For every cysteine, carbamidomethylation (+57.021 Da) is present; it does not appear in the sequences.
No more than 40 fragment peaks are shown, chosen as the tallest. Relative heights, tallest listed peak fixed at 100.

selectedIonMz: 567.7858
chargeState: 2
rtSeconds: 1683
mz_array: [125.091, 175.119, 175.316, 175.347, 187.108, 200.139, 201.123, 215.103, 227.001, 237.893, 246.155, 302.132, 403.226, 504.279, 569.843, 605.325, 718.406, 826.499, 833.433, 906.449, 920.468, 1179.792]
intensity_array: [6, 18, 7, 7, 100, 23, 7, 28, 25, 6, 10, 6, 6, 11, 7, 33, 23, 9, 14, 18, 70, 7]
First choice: DVSDLTTVER [confident, 99%]
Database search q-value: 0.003; From protein: Transcription initiation factor TFIID subunit 11 (TAF11, Q15544); Position in protein: 62-71; Precursor neutral mass: 1133.557 Da; Specificity: one end was not made by the enzyme
Peak labels: 175.119 -> y1; 403.226 -> y3; 504.279 -> y4; 605.325 -> y5; 718.406 -> y6; 833.433 -> y7; 920.468 -> y8; 215.103 -> b2; 302.132 -> b3; 187.108 -> a2; 201.123 -> int. TV

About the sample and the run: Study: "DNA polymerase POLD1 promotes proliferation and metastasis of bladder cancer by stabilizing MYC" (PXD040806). Biological source: Homo sapiens. Experimental condition: strain: HEK 293T; material: cells; extract: anti-Flag immunoprecipitate. Digestion protease: trypsin. Which instrument and fragmentation? Orbitrap Exploris 480 and HCD.